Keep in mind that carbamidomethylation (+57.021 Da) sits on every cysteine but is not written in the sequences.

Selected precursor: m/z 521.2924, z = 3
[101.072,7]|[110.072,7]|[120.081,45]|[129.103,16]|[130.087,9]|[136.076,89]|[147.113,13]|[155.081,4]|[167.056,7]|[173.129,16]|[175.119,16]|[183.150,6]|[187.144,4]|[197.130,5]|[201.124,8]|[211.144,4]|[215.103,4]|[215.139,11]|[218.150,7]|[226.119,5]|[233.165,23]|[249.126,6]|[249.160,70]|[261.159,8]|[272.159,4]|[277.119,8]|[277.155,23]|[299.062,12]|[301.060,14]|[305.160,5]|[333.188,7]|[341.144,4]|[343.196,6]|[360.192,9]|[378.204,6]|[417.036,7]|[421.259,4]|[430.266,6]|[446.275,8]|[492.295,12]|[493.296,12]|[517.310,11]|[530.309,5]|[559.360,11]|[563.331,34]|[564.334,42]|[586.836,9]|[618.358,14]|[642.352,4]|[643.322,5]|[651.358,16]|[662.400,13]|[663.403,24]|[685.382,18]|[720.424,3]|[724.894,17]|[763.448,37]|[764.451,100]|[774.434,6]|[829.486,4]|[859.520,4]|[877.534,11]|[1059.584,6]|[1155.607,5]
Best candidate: IFELTELRDNLAK (confident)
Molecular formula: C70H116N18O22; Calculated monoisotopic mass: 1560.8512 Da; Explained intensity: 20%; From protein: Homer protein homolog 1 (HOMER1, Q86YM7); Protein positions: 337-349; Protein's organism: Homo sapiens; Measured neutral mass: 1560.855 Da; Residues whose order the peaks leave open: T5-E6, L7-L11
Annotation:
[101.072,7] [unknown]|[110.072,7] [unknown]|[120.081,45] [F immonium]|[129.103,16] [y1-H2O]|[130.087,9] [y1-NH3]|[136.076,89] [unknown]|[147.113,13] [y1]|[155.081,4] [unknown]|[167.056,7] [unknown]|[173.129,16] [unknown]|[175.119,16] [unknown]|[183.150,6] [unknown]|[187.144,4] [unknown]|[197.130,5] [unknown]|[201.124,8] [y2-NH3]|[211.144,4] [unknown]|[215.103,4] [unknown]|[215.139,11] [unknown]|[218.150,7] [y2]|[226.119,5] [unknown]|[233.165,23] [a2]|[249.126,6] [unknown]|[249.160,70] [unknown]|[261.159,8] [b2]|[272.159,4] [unknown]|[277.119,8] [unknown]|[277.155,23] [unknown]|[299.062,12] [unknown]|[301.060,14] [unknown]|[305.160,5] [unknown]|[333.188,7] [unknown]|[341.144,4] [unknown]|[343.196,6] [unknown]|[360.192,9] [unknown]|[378.204,6] [unknown]|[417.036,7] [unknown]|[421.259,4] [unknown]|[430.266,6] [unknown]|[446.275,8] [unknown]|[492.295,12] [unknown]|[493.296,12] [unknown]|[517.310,11] [unknown]|[530.309,5] [unknown]|[559.360,11] [unknown]|[563.331,34] [unknown]|[564.334,42] [unknown]|[586.836,9] [y10++]|[618.358,14] [unknown]|[642.352,4] [y11-H2O++]|[643.322,5] [unknown]|[651.358,16] [y11++]|[662.400,13] [unknown]|[663.403,24] [unknown]|[685.382,18] [unknown]|[720.424,3] [unknown]|[724.894,17] [y12++]|[763.448,37] [unknown]|[764.451,100] [unknown]|[774.434,6] [unknown]|[829.486,4] [y7]|[859.520,4] [unknown]|[877.534,11] [unknown]|[1059.584,6] [y9]|[1155.607,5] [unknown]
Probable co-eluting peptide: YLTVAAVFR (2+), giving y1 at 175.12 | b2 at 277.16 | b3 at 378.20 | y3 at 421.26 | y4 at 492.30 | y5 at 563.33 | y6 at 662.40 | y7 at 763.45

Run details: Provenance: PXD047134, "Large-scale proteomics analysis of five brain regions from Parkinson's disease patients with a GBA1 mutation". Organism: Homo sapiens. Experimental condition: material: brain tissue; clinical group: idiopathic Parkinson's disease. Proteins were cut into peptides with trypsin. These are HCD spectra acquired on Q Exactive HF.